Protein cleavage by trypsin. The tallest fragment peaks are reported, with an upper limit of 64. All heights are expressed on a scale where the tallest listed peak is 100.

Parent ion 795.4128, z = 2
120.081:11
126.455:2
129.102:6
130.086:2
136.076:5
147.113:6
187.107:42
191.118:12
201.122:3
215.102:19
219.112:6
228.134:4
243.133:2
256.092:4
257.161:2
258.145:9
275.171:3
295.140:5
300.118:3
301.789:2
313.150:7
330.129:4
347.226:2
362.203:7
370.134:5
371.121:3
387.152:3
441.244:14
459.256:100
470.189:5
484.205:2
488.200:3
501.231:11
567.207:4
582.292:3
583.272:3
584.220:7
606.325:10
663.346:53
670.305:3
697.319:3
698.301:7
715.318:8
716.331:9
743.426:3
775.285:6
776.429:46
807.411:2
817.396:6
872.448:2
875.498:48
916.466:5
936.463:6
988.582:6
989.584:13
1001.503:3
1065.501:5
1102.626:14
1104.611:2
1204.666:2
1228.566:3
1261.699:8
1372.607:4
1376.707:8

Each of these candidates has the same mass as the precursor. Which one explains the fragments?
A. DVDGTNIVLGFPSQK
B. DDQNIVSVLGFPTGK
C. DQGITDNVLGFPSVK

A; DVDGTNIVLGFPSQK. In terms of matched b and y ions, the counts are 15 for A, 2 for B and 1 for C.

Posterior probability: 0.99
Peak labels:
| m/z | ion |
|---|---|
| 120.081 | immonium F |
| 129.102 | y1-H2O+ |
| 130.086 | y1-NH3+ |
| 147.113 | y1+ |
| 187.107 | a2+ |
| 215.102 | b2+ |
| 228.134 | internal NI |
| 257.161 | y2-H2O+ |
| 258.145 | y2-NH3+ |
| 275.171 | y2+ |
| 295.140 | internal PSQ-H2O |
| 313.150 | internal PSQ |
| 330.129 | b3+ |
| 362.203 | y3+ |
| 387.152 | b4+ |
| 441.244 | y4-H2O+ |
| 459.256 | y4+ |
| 470.189 | b5-H2O+ |
| 488.200 | b5+ |
| 606.325 | y5+ |
| 663.346 | y6+ |
| 697.319 | b7-H2O+ |
| 698.301 | b7-NH3+ |
| 715.318 | b7+ |
| 776.429 | y7+ |
| 875.498 | y8+ |
| 988.582 | y9+ |
| 1102.626 | y10+ |